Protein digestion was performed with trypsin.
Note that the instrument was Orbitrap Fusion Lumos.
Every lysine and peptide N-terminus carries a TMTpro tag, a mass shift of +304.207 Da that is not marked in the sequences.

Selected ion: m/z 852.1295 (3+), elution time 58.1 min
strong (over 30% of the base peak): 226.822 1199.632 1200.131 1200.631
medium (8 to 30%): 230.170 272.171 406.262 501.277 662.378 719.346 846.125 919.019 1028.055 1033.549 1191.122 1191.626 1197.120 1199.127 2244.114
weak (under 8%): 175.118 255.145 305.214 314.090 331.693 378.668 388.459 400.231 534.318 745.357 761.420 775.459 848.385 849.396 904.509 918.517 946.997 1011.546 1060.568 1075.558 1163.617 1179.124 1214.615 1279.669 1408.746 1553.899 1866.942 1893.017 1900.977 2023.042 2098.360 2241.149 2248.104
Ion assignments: y(1)+ (175.118), y(2)-NH3+ (255.145), y(2)+ (272.171), cleaved tag (305.214), y(3)+ (400.231), b(1)+ (406.262), y(4)+ (501.277), b(2)+ (534.318), b(3)+ (662.378), y(5)+ (719.346), y(9)++ (761.420), b(4)+ (775.459), precursor-H2O+++ (846.125), y(6)+ (848.385), b(5)+ (904.509), b(10)++ (918.517), b(10)++ isotope (919.019), y(12)++ (946.997), b(6)+ (1033.549), y(8)+ (1408.746), y(12)+ (1893.017)
Potential peptides:
1. TQQIEELQKEW[Dioxidation]TQPR: fairly confident, 90%
PTMs: dioxidation on W11 | Molecular formula: C99[13C]14H182N26[15N]4O36 | Calculated monoisotopic mass: 2553.3684 Da | Matched intensity: 28% | Bonds covered: 13 of 14 | Precursor neutral mass: 2553.367 Da | Order not fixed by the main ion series: Q8-K9